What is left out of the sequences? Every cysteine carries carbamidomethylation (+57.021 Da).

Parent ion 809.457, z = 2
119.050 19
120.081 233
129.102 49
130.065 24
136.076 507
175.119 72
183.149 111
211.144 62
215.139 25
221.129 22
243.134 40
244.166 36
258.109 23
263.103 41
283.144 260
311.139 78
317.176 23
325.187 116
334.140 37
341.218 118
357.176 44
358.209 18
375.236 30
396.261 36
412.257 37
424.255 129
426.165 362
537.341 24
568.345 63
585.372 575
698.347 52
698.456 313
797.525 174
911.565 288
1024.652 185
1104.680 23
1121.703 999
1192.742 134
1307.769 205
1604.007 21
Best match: YFDAPLNVIPISIR (confidence 0.99)
Monoisotopic mass: 1616.8926 Da; Measured neutral mass: 1616.899 Da
Ion assignments:
120.081 imm(F)
136.076 imm(Y)
175.119 y(1)
183.149 internal PL-CO
211.144 internal PL
263.103 internal FD
283.144 a(2)
311.139 b(2)
325.187 internal PLN
334.140 internal FDA
358.209 y(3)-NH3
375.236 y(3)
424.255 internal PLNV
426.165 b(3)
537.341 internal PLNVI
568.345 y(5)-NH3
585.372 y(5)
698.456 y(6)
797.525 y(7)
911.565 y(8)
1024.652 y(9)
1104.680 y(10)-NH3
1121.703 y(10)
1192.742 y(11)
1307.769 y(12)

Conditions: The sample was obtained from Schistosoma mansoni. The sample: material: esophageal fragment; time: adult, 45 days after mouse infection. Digestion: trypsin.